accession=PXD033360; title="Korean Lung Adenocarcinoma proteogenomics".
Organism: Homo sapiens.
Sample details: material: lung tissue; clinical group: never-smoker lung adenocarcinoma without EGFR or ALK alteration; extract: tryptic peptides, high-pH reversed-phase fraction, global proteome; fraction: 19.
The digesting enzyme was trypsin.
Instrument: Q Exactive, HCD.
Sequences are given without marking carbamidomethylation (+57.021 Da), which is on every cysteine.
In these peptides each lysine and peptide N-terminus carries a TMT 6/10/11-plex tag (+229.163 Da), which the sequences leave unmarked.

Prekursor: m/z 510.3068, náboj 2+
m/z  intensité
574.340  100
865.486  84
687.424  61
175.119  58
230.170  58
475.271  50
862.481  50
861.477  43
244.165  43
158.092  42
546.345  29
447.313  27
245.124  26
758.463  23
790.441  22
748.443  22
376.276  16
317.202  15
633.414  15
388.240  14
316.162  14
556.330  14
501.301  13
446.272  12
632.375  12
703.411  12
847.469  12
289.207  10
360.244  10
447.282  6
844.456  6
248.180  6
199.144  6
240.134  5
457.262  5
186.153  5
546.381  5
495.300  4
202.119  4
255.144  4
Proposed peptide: SASVLASR, probability 0.99
Monoisotopic mass: 1018.5974 Da | Precursor mass error: +1.6 ppm | Matched intensity: 61% | Cleavages seen: 7 of 7 | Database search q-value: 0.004 | Neutral mass: 1018.599 Da | Residues whose order the peaks leave open: none
Ion assignments: 175.119 -> y1 | 446.272 -> y4 | 632.375 -> y6 | 703.411 -> y7 | 317.202 -> b1 | 388.240 -> b2 | 475.271 -> b3 | 574.340 -> b4 | 687.424 -> b5 | 758.463 -> b6 | 158.092 -> y1-NH3 | 245.124 -> y2-NH3 | 316.162 -> y3-NH3 | 457.262 -> b3-H2O | 556.330 -> b4-H2O | 289.207 -> a1 | 360.244 -> a2 | 447.282 -> a3 | 546.345 -> a4 | 501.301 -> precursor-H2O(2+) | 230.170 -> cleaved tag